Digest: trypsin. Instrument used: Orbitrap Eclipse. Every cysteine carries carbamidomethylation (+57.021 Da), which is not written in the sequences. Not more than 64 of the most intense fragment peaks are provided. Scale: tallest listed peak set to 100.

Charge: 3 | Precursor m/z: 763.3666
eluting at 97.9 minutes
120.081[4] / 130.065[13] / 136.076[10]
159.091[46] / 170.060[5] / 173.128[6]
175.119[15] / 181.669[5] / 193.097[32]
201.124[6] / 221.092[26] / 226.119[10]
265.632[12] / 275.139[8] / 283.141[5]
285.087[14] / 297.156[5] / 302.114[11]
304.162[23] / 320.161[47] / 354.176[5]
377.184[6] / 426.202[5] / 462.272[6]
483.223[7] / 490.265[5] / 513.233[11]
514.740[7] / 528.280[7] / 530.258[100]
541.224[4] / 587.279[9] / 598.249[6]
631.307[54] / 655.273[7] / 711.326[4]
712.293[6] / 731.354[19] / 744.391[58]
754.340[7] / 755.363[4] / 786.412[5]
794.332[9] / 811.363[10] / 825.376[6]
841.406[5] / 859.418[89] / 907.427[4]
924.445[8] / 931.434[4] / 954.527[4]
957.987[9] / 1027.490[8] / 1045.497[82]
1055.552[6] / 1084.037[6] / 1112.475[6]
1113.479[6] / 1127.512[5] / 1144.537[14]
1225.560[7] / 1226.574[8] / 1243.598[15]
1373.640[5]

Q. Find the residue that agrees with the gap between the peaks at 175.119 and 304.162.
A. The gap equals 129.043 and corresponds to glutamate (E), which has a residue mass of 129.043.

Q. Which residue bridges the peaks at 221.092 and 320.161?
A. Between the peaks lies a gap of 99.069, matching valine (V), for which the residue mass is 99.068.

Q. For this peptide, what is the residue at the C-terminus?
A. R (arginine).

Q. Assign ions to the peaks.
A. [(136.076, "immonium Y"), (159.091, "immonium W"), (175.119, "y1"), (193.097, "a2"), (221.092, "b2"), (226.119, "int. PQ"), (265.632, "y4^2"), (283.141, "int. GPQ"), (297.156, "int. PQA"), (302.114, "int. WD"), (304.162, "y2"), (320.161, "b3"), (354.176, "int. GPQA"), (426.202, "int. PQAE"), (462.272, "a5"), (490.265, "b5"), (513.233, "y4-17"), (514.740, "y8-17^2"), (530.258, "y4"), (541.224, "int. PQAED"), (631.307, "y5"), (655.273, "int. PQAEDN"), (744.391, "y6"), (786.412, "b8"), (841.406, "y7-18"), (859.418, "y7"), (1027.490, "y8-18"), (1045.497, "y8"), (1127.512, "b11-17"), (1144.537, "b11"), (1226.574, "b12-17"), (1243.598, "b12"), (1373.640, "y11")]

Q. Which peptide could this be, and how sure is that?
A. GYVLGPQAEDNVWDLTPEER
Certainty: 99%
Next best: none

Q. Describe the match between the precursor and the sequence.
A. m/z calculated: 763.3658. Resulting error: +1.0 ppm.